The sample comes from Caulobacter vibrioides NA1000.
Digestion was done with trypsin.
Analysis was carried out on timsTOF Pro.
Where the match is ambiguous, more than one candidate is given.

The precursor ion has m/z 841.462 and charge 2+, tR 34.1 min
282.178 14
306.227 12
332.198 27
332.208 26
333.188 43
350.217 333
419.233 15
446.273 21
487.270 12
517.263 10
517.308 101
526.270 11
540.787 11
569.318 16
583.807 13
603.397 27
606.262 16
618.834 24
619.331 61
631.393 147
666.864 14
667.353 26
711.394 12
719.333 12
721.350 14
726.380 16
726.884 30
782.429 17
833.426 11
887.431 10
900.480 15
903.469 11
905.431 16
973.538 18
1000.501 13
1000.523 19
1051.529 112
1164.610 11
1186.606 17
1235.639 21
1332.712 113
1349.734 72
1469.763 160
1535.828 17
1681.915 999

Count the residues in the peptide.
16 residues.

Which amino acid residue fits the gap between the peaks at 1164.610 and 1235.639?
A gap of 71.029 fits alanine (A), residue mass 71.037.

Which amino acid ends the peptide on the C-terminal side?
The residue is lysine (K).

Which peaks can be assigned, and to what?
- 282.178: internal PAL
- 332.208: b(3)-H2O+
- 333.188: y(2)+
- 350.217: b(3)+
- 446.273: y(3)+
- 517.263: y(10)-H2O++
- 517.308: y(4)+
- 526.270: y(10)++
- 603.397: a(6)+
- 618.834: b(13)++
- 631.393: b(6)+
- 666.864: y(13)++
- 711.394: y(6)+
- 726.380: y(14)-H2O++
- 726.884: y(14)-NH3++
- 782.429: y(7)+
- 900.480: b(9)+
- 1051.529: y(10)+
- 1164.610: y(11)+
- 1235.639: y(12)+
- 1332.712: y(13)+
- 1349.734: b(14)+
- 1469.763: y(14)+
- 1535.828: b(15)+
- 1681.915: p+

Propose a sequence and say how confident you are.
VLHPALPGDAGHAIWK
P(correct): 0.99

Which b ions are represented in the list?
b3, b6, b9, b13, b14 and b15.

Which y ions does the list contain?
y2, y3, y4, y6, y7, y10, y11, y12, y13 and y14.

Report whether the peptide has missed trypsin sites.
Count: 0.